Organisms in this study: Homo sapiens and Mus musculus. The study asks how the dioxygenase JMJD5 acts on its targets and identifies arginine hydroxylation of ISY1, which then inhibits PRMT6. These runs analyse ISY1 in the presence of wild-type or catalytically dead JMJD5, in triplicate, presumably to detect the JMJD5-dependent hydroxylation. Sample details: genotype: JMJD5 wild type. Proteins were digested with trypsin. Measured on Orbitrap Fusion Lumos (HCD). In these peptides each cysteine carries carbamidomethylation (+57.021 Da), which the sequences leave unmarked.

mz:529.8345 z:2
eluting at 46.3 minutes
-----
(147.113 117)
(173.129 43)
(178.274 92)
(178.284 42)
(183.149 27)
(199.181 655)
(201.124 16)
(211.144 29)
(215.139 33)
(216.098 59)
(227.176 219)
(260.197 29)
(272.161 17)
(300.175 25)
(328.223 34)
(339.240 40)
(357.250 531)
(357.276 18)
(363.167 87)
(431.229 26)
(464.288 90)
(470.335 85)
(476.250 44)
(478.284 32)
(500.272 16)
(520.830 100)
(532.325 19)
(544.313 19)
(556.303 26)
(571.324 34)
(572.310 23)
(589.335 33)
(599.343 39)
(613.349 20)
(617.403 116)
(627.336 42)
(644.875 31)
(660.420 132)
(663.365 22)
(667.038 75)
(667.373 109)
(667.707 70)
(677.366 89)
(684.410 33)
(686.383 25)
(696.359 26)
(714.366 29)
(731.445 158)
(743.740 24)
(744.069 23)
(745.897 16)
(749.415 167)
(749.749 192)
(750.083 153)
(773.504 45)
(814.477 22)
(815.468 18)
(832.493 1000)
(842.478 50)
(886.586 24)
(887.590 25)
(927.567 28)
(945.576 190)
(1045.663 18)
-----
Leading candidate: LLTNFLPLK (very strong)
Formula: C52H87N11O12
Intensity explained: 68%
Cleavages seen: 8 of 8
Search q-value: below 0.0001
From protein: GTP-binding protein 10 (GTPBP10, A4D1E9)
Protein positions: 127-135
Protein's organism: Homo sapiens
Measured neutral mass: 1057.654 Da
Order not fixed by the main ion series: none
Marked peaks:
-----
(147.113 117) (y1)
(173.129 43) (unassigned)
(178.274 92) (unassigned)
(178.284 42) (unassigned)
(183.149 27) (internal LP-CO)
(199.181 655) (a2)
(201.124 16) (unassigned)
(211.144 29) (internal LP)
(215.139 33) (internal LT)
(216.098 59) (internal TN)
(227.176 219) (b2)
(260.197 29) (y2)
(272.161 17) (unassigned)
(300.175 25) (unassigned)
(328.223 34) (b3)
(339.240 40) (y3-H2O)
(357.250 531) (y3)
(357.276 18) (unassigned)
(363.167 87) (internal TNF)
(431.229 26) (unassigned)
(464.288 90) (y8-H2O++)
(470.335 85) (y4)
(476.250 44) (internal LTNF)
(478.284 32) (unassigned)
(500.272 16) (unassigned)
(520.830 100) (prec-H2O++)
(532.325 19) (unassigned)
(544.313 19) (unassigned)
(556.303 26) (unassigned)
(571.324 34) (b5-H2O)
(572.310 23) (b5-NH3)
(589.335 33) (b5)
(599.343 39) (unassigned)
(613.349 20) (unassigned)
(617.403 116) (y5)
(627.336 42) (unassigned)
(644.875 31) (unassigned)
(660.420 132) (unassigned)
(663.365 22) (unassigned)
(667.038 75) (unassigned)
(667.373 109) (unassigned)
(667.707 70) (unassigned)
(677.366 89) (unassigned)
(684.410 33) (b6-H2O)
(686.383 25) (unassigned)
(696.359 26) (unassigned)
(714.366 29) (unassigned)
(731.445 158) (y6)
(743.740 24) (unassigned)
(744.069 23) (unassigned)
(745.897 16) (unassigned)
(749.415 167) (unassigned)
(749.749 192) (unassigned)
(750.083 153) (unassigned)
(773.504 45) (unassigned)
(814.477 22) (y7-H2O)
(815.468 18) (y7-NH3)
(832.493 1000) (y7)
(842.478 50) (unassigned)
(886.586 24) (unassigned)
(887.590 25) (unassigned)
(927.567 28) (y8-H2O)
(945.576 190) (y8)
(1045.663 18) (unassigned)
-----